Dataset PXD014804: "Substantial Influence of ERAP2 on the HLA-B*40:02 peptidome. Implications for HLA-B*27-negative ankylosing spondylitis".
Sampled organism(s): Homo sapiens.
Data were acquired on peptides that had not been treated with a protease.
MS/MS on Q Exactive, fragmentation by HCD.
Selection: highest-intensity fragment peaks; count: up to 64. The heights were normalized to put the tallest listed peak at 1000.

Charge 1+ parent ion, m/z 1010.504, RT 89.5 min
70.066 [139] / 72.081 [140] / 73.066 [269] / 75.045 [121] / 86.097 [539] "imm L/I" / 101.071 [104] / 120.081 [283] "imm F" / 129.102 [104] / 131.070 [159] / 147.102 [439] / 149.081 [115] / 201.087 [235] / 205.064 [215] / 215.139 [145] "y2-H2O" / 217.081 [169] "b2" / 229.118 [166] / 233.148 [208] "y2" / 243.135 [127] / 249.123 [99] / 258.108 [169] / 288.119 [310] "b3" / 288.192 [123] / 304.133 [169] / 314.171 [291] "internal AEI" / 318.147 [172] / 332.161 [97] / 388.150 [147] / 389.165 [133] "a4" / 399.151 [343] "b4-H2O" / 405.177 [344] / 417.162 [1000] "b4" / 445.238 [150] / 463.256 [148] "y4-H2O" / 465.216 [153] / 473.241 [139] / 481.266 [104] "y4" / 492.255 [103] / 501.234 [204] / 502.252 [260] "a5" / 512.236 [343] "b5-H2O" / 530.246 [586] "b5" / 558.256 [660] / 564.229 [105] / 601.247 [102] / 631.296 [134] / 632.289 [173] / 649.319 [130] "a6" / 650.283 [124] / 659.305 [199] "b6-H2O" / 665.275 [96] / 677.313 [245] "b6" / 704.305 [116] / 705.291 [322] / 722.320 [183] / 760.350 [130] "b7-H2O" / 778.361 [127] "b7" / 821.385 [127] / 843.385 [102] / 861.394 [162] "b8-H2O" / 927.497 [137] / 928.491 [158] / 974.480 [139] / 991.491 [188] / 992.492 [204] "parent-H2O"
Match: SEAEIFTTL
Estimated probability: 99%
Formula: C45H71N9O17
Theoretical neutral mass: 1009.4968 Da
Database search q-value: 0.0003
Protein: Fibronectin type-III domain-containing protein 3A (FNDC3A, Q9Y2H6)
Protein positions: 359-367
Observed mass: 1009.497 Da
Order not shown by the fragments: S1-E2, T8-L9